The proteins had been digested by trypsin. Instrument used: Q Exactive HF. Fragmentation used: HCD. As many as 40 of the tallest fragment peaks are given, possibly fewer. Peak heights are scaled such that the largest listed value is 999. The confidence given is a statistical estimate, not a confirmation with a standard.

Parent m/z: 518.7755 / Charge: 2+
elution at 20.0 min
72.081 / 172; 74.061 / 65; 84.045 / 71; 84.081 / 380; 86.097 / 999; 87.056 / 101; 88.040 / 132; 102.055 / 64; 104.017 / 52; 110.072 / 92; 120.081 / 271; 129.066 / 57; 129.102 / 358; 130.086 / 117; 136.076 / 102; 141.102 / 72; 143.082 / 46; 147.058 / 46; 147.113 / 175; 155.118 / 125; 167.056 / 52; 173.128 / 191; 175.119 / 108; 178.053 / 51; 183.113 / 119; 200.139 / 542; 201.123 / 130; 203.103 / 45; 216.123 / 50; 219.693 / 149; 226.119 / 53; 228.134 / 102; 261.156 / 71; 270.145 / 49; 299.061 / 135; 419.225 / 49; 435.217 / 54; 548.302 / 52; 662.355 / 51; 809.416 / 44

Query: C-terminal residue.
Lysine (K).

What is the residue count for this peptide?
Residues: 10.

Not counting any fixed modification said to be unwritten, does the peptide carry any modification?
No, nothing to report.

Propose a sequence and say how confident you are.
NIFATAGTNK, probability 99%

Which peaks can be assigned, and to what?
imm L/I 86.097 | a2 200.139 | imm K-NH3 84.081 | y1-H2O 129.102 | imm F 120.081 | y1 147.113 | y1-NH3 130.086 | b2 228.134 | a1 87.056 | y2 261.156 | imm T 74.061 | AG internal 129.066 | y4 419.225 | y8 809.416

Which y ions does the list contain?
y1, y2, y4 and y8.

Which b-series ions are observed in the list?
b2.